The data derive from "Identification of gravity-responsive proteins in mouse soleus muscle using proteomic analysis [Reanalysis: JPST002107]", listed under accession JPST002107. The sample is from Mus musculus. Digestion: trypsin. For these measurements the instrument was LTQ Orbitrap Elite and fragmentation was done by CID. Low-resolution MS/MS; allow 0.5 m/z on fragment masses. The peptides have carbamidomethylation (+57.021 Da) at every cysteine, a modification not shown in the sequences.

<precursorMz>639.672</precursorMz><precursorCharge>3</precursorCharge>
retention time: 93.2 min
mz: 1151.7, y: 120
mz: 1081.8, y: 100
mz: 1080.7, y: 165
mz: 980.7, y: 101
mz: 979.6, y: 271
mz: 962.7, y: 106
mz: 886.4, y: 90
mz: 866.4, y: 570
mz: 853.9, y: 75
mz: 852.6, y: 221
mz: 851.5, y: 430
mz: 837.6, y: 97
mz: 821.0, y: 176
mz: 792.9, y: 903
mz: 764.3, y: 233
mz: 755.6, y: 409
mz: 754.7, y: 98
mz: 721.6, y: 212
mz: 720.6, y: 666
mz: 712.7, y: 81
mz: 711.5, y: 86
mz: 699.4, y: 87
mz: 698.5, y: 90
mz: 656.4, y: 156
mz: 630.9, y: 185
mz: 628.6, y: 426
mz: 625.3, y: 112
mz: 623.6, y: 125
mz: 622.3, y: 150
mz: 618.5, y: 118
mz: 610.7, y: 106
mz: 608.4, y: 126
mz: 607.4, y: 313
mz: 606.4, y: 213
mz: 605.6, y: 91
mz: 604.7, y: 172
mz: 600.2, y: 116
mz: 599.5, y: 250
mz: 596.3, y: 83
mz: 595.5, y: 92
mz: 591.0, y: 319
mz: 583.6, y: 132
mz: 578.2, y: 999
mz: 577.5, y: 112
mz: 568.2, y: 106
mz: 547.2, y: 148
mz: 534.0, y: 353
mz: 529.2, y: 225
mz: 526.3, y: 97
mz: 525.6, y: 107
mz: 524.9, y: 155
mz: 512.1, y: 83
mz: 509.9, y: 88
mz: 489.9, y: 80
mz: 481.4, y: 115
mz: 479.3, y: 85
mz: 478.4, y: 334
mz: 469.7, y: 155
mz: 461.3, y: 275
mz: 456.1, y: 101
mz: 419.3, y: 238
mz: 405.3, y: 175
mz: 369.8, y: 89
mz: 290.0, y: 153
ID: VLEAEVLALKMAEESER (98%)
Modifications: none | Calculated monoisotopic mass: 1915.9925 Da | Cleavages seen: 7 of 16 | Protein match: Merlin (Nf2, P46662) | Position in protein: 430-446 | Taxon: Mus musculus
Annotated peaks:
720.6,y6
851.5,y7
534.0,b10++
979.6,y8
599.5,b11++
764.3,b14++
852.6,y7 isotope
721.6,y6 isotope
547.2,y9++
980.7,y8 isotope
754.7,b7
526.3,y14+++